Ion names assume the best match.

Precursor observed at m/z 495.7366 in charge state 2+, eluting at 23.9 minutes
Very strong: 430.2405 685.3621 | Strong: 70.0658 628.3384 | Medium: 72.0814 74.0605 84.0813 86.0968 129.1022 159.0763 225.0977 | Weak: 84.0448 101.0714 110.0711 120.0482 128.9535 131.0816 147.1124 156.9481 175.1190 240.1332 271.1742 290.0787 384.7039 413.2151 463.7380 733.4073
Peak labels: 70.0658 = imm(P); 74.0605 = a1; 131.0816 = a2; 159.0763 = b2; 175.1190 = y1; 413.2151 = y4-NH3; 430.2405 = y4; 463.7380 = p-CH4SO++; 628.3384 = y6; 685.3621 = y7
Possible peptides:
* TGM[Oxidation]GPTPTGR: 0.99
Modified residues: oxidation on M3; Formula: C39H67N13O15S; Calculated monoisotopic mass: 989.4600 Da; Explained intensity: 64%; Cleavages seen: 5 of 9; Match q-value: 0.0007; Species: Saccharomyces cerevisiae; Order taken from the database: T1-G2, P5-T6, P7-G9

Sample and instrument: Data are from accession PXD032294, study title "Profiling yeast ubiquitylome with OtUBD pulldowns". The sample under study is from Saccharomyces cerevisiae. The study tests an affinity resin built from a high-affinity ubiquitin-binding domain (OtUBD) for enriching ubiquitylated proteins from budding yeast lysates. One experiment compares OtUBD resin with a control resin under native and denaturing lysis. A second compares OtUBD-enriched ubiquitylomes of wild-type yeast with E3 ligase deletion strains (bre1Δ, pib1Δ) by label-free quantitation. The sample: material: whole cell lysate, affinity pulldown eluate; medium: YPD; time: mid-exponential phase. Peptides were generated by digestion with trypsin. Spectra from Q Exactive.